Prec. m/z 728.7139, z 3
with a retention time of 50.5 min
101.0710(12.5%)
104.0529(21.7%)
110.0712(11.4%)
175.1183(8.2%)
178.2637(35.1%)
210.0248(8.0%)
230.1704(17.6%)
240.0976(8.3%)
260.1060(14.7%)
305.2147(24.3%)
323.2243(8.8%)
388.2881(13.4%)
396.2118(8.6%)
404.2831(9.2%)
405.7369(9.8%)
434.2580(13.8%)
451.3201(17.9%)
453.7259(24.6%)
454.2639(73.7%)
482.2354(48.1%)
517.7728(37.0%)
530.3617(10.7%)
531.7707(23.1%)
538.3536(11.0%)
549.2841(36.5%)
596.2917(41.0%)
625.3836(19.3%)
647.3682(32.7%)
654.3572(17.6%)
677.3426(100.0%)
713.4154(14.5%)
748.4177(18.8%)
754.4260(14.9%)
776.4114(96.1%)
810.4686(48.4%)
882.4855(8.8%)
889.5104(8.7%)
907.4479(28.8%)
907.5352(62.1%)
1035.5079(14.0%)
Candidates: {"[+304.2071]-EDQVMQQNPPK[+304.2071]FD": "high, 99%"}
Formula: C83[13C]14H152N20[15N]4O30S
Monoisotopic mass: 2183.1178 Da
Precursor mass error: +0.9 ppm
Explained intensity: 53%
Bonds covered: 9 of 12
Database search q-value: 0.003
Observed mass: 2183.120 Da
Specificity: one end was not made by the enzyme
Residues the ladder does not order: Q7-N8, K11-D13
Peak identities: 677.3426 -> b3, 776.4114 -> b4, 454.2639 -> y5(2+), 810.4686 -> y4, 549.2841 -> b2, 907.4479 -> b5, 305.2147 -> cleaved tag, 104.0529 -> M immonium, 748.4177 -> a4, 260.1060 -> internal MQ, 713.4154 -> y3, 1035.5079 -> b6, 434.2580 -> b1, 101.0710 -> Q immonium, 530.3617 -> internal PK[+304.2071], 405.7369 -> y4(2+), 889.5104 -> y5-18

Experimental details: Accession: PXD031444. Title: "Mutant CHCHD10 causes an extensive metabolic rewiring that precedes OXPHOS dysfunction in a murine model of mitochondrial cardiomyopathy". Taxon: Mus musculus. Digestion of the proteins employed trypsin. For these measurements the instrument was Orbitrap Fusion Lumos and fragmentation was done by HCD.